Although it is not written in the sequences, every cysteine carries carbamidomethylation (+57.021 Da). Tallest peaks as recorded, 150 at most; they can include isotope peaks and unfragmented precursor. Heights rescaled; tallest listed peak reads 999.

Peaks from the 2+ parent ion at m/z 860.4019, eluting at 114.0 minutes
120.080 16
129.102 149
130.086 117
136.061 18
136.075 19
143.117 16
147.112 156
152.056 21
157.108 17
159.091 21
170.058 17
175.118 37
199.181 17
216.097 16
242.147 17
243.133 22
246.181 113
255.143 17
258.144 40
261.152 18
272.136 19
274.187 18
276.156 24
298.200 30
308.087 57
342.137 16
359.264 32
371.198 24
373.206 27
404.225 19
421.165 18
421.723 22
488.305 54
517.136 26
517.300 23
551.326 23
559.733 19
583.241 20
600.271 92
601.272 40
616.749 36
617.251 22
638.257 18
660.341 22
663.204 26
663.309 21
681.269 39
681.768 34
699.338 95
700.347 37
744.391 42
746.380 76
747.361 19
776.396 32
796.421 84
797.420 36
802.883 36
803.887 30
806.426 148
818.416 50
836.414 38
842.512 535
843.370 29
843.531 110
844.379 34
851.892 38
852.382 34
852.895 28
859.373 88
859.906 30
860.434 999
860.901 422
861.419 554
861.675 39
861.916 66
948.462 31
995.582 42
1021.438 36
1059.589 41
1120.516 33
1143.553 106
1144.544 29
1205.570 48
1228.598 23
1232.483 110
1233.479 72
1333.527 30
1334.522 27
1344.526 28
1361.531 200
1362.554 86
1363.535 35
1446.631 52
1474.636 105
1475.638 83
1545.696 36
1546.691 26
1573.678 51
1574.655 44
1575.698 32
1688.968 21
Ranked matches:
- DRVNDVCSNGDELVK (99%)
Chemical formula: C68H114N22O28S; Calculated monoisotopic mass: 1718.7894 Da; Error: -0.1 ppm; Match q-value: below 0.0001; Source protein: Spectrin alpha chain, non-erythrocytic 1 (sptan1, A0A8M9PQF2); Protein's organism: Danio rerio; Measured neutral mass: 1718.789 Da
Interpreted peaks: 129.102 [y1-H2O]; 130.086 [y1-NH3]; 147.112 [y1]; 246.181 [y2]; 272.136 [b2]; 359.264 [y3]; 371.198 [b3]; 488.305 [y4]; 583.241 [b5-NH3]; 600.271 [b5]; 601.272 [b5 M+1]; 616.749 [b11^2]; 617.251 [b11^2 M+1]; 660.341 [y6]; 681.269 [b12^2]; 681.768 [b12^2 M+1]; 699.338 [b6]; 700.347 [b6 M+1]; 802.883 [y14^2]; 851.892 [p-NH3^2]; 1120.516 [y10]; 1232.483 [b11]; 1233.479 [b11 M+1]; 1344.526 [b12-NH3]; 1361.531 [b12]; 1474.636 [b13]; 1475.638 [b13 M+1]; 1545.696 [a14]; 1546.691 [a14 M+1]; 1573.678 [b14]

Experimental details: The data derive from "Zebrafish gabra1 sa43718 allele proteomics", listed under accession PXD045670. Source organism: Danio rerio. TCA precipitation, PreOmics iST tryptic digestion, C18 nanoLC (180 min gradient), Q Exactive Plus DDA top10 positive mode, label-free spectral counts. Sample details: material: whole brain homogenate. The proteins underwent trypsin digestion.